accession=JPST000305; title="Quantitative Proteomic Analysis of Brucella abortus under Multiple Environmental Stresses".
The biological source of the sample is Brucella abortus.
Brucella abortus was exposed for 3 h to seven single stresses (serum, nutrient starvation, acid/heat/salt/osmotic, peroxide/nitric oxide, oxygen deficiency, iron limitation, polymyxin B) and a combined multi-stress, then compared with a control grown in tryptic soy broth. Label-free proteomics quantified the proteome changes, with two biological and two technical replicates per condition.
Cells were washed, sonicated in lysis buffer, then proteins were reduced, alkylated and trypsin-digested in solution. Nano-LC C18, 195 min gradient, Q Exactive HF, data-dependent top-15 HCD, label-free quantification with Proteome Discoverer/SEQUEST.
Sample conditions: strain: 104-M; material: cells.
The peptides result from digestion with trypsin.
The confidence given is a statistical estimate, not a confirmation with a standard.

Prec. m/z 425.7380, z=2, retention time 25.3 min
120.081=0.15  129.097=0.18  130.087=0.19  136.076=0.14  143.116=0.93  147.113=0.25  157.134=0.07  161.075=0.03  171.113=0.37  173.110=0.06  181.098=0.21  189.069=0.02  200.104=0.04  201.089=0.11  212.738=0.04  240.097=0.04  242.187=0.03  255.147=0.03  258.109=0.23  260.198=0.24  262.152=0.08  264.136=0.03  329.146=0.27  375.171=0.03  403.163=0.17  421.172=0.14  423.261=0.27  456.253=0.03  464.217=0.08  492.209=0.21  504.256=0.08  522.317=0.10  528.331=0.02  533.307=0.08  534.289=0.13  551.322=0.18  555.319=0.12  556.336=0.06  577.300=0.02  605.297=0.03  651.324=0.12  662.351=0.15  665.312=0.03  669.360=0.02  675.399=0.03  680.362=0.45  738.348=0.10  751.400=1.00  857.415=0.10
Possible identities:
1) VAEQYLK, probability 0.99
Chemical formula: C39H63N9O12
Monoisotopic mass: 849.4596 Da
Intensity explained: 75%
Bond coverage: 6 of 6
From protein: Single-stranded DNA-binding protein (ssb, P0C118)
Protein positions: 67-73
Protein's organism: Brucella abortus
Residues whose order the peaks leave open: none
Explained peaks:
m/z 751.400: y6
m/z 143.116: a2
m/z 680.362: y5
m/z 171.113: b2
m/z 329.146: internal-AEQ
m/z 423.261: y3
m/z 147.113: y1
m/z 260.198: y2
m/z 258.109: internal-EQ
m/z 492.209: internal-AEQY
m/z 130.087: y1-NH3
m/z 551.322: y4
m/z 403.163: internal-EQY-H2O
m/z 662.351: y5-H2O
m/z 136.076: Y immonium
m/z 421.172: internal-EQY
m/z 534.289: y4-NH3
m/z 201.089: internal-AE
m/z 533.307: y4-H2O
m/z 240.097: internal-EQ-H2O
m/z 242.187: y2-H2O